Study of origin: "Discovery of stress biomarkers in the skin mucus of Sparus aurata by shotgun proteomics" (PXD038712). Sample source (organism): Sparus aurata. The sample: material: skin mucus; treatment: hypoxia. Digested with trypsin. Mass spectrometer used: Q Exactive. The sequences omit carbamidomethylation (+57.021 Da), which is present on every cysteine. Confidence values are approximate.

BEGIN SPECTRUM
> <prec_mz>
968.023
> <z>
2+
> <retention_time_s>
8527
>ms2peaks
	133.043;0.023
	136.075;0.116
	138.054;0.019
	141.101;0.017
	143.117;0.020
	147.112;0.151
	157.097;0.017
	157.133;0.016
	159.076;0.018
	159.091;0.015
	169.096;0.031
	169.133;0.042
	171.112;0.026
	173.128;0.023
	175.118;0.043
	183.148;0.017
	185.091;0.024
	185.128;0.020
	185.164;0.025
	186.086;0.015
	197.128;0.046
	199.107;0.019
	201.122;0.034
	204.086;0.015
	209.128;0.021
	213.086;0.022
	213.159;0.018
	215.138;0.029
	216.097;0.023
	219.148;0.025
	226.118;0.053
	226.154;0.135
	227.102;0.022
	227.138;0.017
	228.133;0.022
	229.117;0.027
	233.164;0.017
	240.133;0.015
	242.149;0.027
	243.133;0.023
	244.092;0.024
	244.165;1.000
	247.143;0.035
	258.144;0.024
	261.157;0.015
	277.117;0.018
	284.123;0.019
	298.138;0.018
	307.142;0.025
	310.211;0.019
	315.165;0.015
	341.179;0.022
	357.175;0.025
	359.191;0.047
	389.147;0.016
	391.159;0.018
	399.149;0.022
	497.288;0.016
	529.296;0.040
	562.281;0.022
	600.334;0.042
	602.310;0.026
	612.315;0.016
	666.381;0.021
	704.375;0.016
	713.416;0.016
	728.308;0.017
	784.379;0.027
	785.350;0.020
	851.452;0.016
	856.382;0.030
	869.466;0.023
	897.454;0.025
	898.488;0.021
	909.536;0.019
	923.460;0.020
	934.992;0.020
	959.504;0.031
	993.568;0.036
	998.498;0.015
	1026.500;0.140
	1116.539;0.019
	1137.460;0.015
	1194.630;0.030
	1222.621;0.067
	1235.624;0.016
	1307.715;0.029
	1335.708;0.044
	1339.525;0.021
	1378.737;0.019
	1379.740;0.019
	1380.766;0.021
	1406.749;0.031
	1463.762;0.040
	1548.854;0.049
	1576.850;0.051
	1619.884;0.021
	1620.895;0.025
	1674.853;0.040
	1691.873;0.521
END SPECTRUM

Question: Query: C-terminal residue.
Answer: It is lysine (K).

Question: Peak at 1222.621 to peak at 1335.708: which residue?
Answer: Taking the difference yields 113.087, in agreement with leucine or isoleucine (L/I), residue mass 113.084.

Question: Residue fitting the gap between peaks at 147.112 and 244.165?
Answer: Taking the difference yields 97.053, in agreement with proline (P), residue mass 97.053.

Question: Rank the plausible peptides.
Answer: RFGPYYIEPVIAGLDPK
Assignment confidence: 99%

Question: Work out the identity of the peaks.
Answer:
- Y immonium, 136.075
- internal-GL-CO, 143.117
- y1, 147.112
- internal-IA-CO, 157.133
- internal-PV-CO, 169.133
- internal-GL, 171.112
- internal-DP-CO, 185.091
- internal-IA, 185.128
- internal-VI-CO, 185.164
- internal-PV, 197.128
- internal-EP-CO, 199.107
- internal-LD-CO, 201.122
- internal-DP, 213.086
- internal-VI, 213.159
- internal-IE-CO, 215.138
- y2-H2O, 226.154
- internal-EP, 227.102
- y2-NH3, 227.138
- internal-LD, 229.117
- internal-IAG, 242.149
- internal-IE, 243.133
- y2, 244.165
- internal-PVI, 310.211
- y3-H2O, 341.179
- internal-AGLD, 357.175
- y3, 359.191
- y5, 529.296
- b9^2, 562.281
- y6, 600.334
- y7, 713.416
- b6, 784.379
- a7, 869.466
- b7, 897.454
- y9, 909.536
- precursor-NH3^2, 959.504
- b8, 1026.500
- a10, 1194.630
- b10, 1222.621
- a11, 1307.715
- b11, 1335.708
- a12, 1378.737
- a12 13C, 1379.740
- b12, 1406.749
- b13, 1463.762
- a14, 1548.854
- b14, 1576.850
- b15-NH3, 1674.853
- b15, 1691.873

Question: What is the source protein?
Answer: Proteasome subunit beta (PSMB3, A0A671TMQ0), residues 96 to 112.

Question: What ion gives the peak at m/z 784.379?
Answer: m/z 784.379 is identified as b6, representing the first 6 residues (RFGPYY), charge 1+.

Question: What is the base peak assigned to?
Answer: The peak at m/z 244.165 comes from y2, that is, the last 2 residues (PK), charge 1+.